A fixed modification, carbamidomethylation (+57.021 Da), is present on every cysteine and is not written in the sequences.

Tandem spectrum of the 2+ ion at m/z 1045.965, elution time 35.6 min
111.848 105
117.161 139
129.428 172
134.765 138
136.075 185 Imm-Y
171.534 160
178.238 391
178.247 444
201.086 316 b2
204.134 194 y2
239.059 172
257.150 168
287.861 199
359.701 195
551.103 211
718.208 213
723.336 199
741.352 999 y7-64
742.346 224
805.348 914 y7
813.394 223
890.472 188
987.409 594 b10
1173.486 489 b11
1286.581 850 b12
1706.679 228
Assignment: AEYSIDGGGHWLPM[+15.9949]NNEGK (90%)
Chemical formula: C90H131N25O31S; Share of listed intensity explained: 55%; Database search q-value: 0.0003; Precursor neutral mass: 2089.915 Da

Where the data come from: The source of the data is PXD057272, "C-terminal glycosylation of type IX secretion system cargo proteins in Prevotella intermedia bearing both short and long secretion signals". Sample origin: Prevotella intermedia ATCC 25611 = DSM 20706. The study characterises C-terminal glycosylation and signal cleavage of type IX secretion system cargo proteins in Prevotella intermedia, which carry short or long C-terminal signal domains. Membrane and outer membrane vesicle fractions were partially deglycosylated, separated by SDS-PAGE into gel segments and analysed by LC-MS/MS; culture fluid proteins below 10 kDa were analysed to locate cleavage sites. Conditions of this sample: strain: ATCC 25611; medium: brain-heart infusion and tryptic soy broth with hemin, vitamin K and cysteine; time: 24 h growth. Protein digestion was performed with trypsin. The instrument in this experiment was Orbitrap Fusion Lumos; ions were fragmented by HCD.